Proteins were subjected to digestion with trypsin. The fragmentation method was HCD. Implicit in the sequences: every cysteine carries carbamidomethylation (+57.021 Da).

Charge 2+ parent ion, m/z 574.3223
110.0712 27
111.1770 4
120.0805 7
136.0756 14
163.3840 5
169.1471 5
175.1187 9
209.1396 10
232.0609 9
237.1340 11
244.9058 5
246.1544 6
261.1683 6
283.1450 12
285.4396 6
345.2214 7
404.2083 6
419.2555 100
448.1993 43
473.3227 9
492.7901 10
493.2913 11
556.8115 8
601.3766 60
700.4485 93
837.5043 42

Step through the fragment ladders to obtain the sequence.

The precursor sits at m/z 574.3223 with charge 2+, so the neutral mass is 1146.630 Da.

y ladder as read from the C-terminus, with water plus a proton (19.018) as the base:
y1 175.1187: +156.1009 = R
y2 246.1544: +71.0357 = A
y3 345.2214: +99.0670 = V
y4 473.3227: +128.1013 = K
y5 601.3766: +128.0539 = Q
y6 700.4485: +99.0719 = V
y7 837.5043: +137.0558 = H
Last y ion to MH+: 310.13 = a gap (could be F + Y, in either order)

Partial sequence: [gap 310.13]HVQKVAR.

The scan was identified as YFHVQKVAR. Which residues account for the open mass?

- YF: calculated 310.132, observed 310.13
Whole peptide: calculated 1146.630 Da, measured 1146.630.

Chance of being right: 99%
Assigned peaks: Imm-H = 110.0712, Imm-F = 120.0805, Imm-Y = 136.0756, y1 = 175.1187, internal HV-CO = 209.1396, internal HV = 237.1340, y2 = 246.1544, a2 = 283.1450, y3 = 345.2214, y7(2+) = 419.2555, b3 = 448.1993, y4 = 473.3227, y8(2+) = 492.7901, internal HVQK = 493.2913, y5 = 601.3766, y6 = 700.4485, y7 = 837.5043